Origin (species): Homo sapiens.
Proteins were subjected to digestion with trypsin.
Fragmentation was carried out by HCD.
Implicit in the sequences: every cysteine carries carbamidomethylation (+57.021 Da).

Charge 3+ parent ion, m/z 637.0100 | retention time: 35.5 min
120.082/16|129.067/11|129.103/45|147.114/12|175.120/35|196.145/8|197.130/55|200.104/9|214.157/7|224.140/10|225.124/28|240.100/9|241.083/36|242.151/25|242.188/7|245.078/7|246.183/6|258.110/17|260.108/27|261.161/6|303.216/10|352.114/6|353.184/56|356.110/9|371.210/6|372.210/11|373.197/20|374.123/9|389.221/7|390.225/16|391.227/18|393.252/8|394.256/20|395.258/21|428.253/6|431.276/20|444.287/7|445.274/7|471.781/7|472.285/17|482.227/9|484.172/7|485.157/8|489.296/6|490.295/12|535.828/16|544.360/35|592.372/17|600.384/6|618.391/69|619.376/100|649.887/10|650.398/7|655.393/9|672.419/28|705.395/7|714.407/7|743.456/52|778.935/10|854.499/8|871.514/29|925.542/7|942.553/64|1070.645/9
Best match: [-17.0265]-QLQEEDLKAQAQLQKR
ID confidence: 99%
Other contenders: n/a
Modified residues: cyclisation to pyroglutamate on the N-terminus
Elemental formula: C81H137N25O28
Mass error: +0.9 ppm
Share of listed intensity explained: 52%
Protein's organism: Homo sapiens
Observed mass: 1908.008 Da
Residues whose order the peaks leave open: Q1-L2
Explained peaks:
y1: 175.120
y2: 303.216
y3: 431.276
y4: 544.360
y5: 672.419
y6: 743.456
y7: 871.514
y8: 942.553
y8^2: 471.781
y9: 1070.645
y9^2: 535.828
y10^2: 592.372
y11^2: 649.887
y12^2: 714.407
y13^2: 778.935
b2: 225.124
b3: 353.184
b4: 482.227
y5-17: 655.393
y12-18^2: 705.395
a2: 197.130
int AQ: 200.104
int LQ-28: 214.157
int QE-18: 240.100
int LQ: 242.151
int LK: 242.188
int ED: 245.078
int QE: 258.110
int EED-18: 356.110
int EED: 374.123
int DLKA: 428.253